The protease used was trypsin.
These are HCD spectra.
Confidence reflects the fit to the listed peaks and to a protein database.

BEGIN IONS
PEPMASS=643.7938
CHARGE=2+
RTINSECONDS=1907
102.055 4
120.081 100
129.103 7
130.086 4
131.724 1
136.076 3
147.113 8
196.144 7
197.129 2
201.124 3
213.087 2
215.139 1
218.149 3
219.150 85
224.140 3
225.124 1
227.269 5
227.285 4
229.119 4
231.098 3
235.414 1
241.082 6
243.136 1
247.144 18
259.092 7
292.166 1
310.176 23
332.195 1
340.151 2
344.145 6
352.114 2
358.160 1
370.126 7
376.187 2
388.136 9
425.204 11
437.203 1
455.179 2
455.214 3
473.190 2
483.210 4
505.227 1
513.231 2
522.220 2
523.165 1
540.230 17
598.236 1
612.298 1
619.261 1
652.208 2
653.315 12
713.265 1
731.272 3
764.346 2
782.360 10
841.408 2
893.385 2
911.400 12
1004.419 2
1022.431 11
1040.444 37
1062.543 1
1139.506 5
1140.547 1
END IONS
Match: FVEEEIDDYK, probability 0.75; alternatively FVEEELDDYK, probability 0.20
I/L variants: identical fragment masses.
Precursor neutral mass: 1285.573 Da
Peak annotations (first sequence): 102.055 -> E immonium; 120.081 -> F immonium; 129.103 -> y1-H2O; 130.086 -> y1-NH3; 136.076 -> Y immonium; 147.113 -> y1; 201.124 -> internal-VE-CO; 215.139 -> internal-EI-CO; 219.150 -> a2; 225.124 -> internal-EI-H2O; 229.119 -> internal-VE; 231.098 -> internal-EE-CO; 241.082 -> internal-EE-H2O; 243.136 -> internal-EI; 247.144 -> b2; 259.092 -> internal-EE; 292.166 -> y2-H2O; 310.176 -> y2; 340.151 -> internal-VEE-H2O; 344.145 -> internal-IDD; 358.160 -> internal-VEE; 370.126 -> internal-EEE-H2O; 376.187 -> b3; 388.136 -> internal-EEE; 425.204 -> y3; 473.190 -> internal-EIDD; 505.227 -> b4; 522.220 -> y4-H2O; 540.230 -> y4; 653.315 -> y5; 764.346 -> y6-H2O; 782.360 -> y6; 893.385 -> y7-H2O; 911.400 -> y7; 1022.431 -> y8-H2O; 1040.444 -> y8; 1139.506 -> y9